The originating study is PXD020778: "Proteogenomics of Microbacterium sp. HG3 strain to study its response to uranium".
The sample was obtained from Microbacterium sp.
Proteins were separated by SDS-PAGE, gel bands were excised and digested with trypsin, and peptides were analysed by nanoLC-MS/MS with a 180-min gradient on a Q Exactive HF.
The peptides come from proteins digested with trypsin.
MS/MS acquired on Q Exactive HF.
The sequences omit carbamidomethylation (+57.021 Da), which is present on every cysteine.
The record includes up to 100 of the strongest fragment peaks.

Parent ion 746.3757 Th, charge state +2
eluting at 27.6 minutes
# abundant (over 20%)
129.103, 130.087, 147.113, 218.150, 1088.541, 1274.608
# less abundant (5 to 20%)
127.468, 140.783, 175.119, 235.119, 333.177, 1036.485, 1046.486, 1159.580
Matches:
1) ADIRPGYSGELDAK, probable
Modified residues: none
Monoisotopic mass: 1490.7365 Da
Precursor error: +0.2 ppm
Cleavages seen: 5 of 13
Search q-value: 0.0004
Order not fixed by the main ion series: A1-R4, P5-E10
Identified fragments:
ion	m/z
y1	147.113
y2	218.150
y3	333.177
y10	1036.485
b10	1046.486
b11	1159.580
b12	1274.608
y1-H2O	129.103
y1-NH3	130.087